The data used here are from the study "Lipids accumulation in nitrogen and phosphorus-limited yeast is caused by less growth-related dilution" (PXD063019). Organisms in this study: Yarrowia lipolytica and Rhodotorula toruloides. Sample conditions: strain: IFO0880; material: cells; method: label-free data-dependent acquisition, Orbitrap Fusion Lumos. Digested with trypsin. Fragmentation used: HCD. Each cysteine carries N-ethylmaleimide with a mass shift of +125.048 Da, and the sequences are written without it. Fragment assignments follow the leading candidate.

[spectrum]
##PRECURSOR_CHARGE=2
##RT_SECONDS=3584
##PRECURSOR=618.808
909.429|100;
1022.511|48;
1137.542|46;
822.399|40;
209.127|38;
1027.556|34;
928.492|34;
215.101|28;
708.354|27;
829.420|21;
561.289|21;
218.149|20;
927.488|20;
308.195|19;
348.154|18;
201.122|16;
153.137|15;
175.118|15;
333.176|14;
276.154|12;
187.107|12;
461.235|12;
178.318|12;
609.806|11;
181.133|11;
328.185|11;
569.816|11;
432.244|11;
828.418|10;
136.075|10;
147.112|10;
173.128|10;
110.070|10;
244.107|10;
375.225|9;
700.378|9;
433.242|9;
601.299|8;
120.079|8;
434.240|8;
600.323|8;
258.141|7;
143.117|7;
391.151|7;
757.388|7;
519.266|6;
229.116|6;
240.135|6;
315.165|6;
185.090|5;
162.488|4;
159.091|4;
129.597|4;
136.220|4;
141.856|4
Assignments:
147.112: y1 +K
218.149: y2 +A
333.176: y3 +D
432.244: y4 +V
561.289: y5 +E
708.354: y6 +F
822.399: y7 +N
909.429: y8 +S
1022.511: y9 +L
1137.542: y10 +D
215.101: b2 +VD
328.185: b3 +L
201.122: y2-NH3
315.165: y3-H2O
187.107: a2
609.806: precursor-H2O++
229.116: internal-DL
120.079: imm. F
Best candidate: VDLSNFEVDAK
Assignment confidence: 99%
Modified residues: none | Formula: C54H85N13O20 | Share of listed intensity explained: 50% | Bonds covered: 10 of 10 | Precursor neutral mass: 1235.601 Da